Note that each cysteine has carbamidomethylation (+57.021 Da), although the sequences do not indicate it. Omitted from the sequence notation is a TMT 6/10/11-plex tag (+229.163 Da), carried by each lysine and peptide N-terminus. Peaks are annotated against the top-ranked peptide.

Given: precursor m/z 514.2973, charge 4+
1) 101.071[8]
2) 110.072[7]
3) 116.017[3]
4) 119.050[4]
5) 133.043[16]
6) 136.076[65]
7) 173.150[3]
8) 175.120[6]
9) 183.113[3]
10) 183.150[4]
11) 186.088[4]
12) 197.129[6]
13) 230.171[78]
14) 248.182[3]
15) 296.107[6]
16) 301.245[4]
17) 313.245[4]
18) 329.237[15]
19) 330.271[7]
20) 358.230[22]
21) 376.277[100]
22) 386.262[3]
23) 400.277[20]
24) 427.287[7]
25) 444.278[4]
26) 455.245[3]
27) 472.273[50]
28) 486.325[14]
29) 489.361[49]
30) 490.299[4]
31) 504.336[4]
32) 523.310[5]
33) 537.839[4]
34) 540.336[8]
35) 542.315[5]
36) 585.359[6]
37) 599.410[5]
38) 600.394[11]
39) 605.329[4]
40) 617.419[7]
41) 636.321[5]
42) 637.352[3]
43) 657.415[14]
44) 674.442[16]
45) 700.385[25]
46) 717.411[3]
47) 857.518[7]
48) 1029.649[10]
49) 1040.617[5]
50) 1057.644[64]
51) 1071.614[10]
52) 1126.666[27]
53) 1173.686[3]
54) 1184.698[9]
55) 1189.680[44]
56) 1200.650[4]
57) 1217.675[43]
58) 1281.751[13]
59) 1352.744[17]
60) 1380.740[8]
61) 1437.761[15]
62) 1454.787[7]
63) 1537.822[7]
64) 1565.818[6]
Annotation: 376.277 [y1 +K]; 489.361 [y2 +I]; 617.419 [y3 +Q]; 674.442 [y4 +G]; 358.230 [b1 +Q]; 472.273 [b2 +N]; 585.359 [b3 +L]; 700.385 [b4 +D]; 1057.644 [b5 +K]; 1217.675 [b6 +C]; 1380.740 [b7 +Y]; 1437.761 [b8 +G]; 1565.818 [b9 +Q]; 599.410 [y3-H2O]; 600.394 [y3-NH3]; 657.415 [y4-NH3]; 455.245 [b2-NH3]; 1040.617 [b5-NH3]; 1200.650 [b6-NH3]; 444.278 [a2]; 1029.649 [a5]; 1189.680 [a6]; 1352.744 [a7]; 1537.822 [a9]; 186.088 [int(GQ)]; 101.071 [Imm-Q]; 133.043 [Imm-C(cam)]; 136.076 [Imm-Y]; 230.171 [whole tag]
Candidate: QNLDKCYGQIK
Confidence in the match: very high
Molecular formula: C82[13C]12H155N20[15N]3O25S
Monoisotopic mass: 2053.1599 Da
Mass error: +0.1 ppm
Explained intensity: 75%
Bond coverage: 10 of 10
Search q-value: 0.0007
Protein: Desmoplakin (DSP, P15924)
Location: 1095-1105
Species: Homo sapiens
Order not fixed by the main ion series: none

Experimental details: Source species: Homo sapiens. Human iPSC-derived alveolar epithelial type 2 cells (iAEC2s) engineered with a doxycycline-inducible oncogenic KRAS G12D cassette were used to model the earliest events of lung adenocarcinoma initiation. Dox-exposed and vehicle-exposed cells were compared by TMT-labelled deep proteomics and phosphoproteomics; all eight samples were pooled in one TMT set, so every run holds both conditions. Experimental condition: strain: iPSC line with NKX2-1 GFP and SFTPC tdTomato reporters; material: iPSC-derived alveolar epithelial type 2 cells; genotype: doxycycline-inducible KRAS G12D in AAVS1; extract: whole proteome; tmt mix: doxycycline vs vehicle. Digestion enzyme: trypsin. Instrument used: Q Exactive HF-X. These are deconvoluted peaks, so an ion of higher charge, the precursor included, can appear at its 1+ m/z.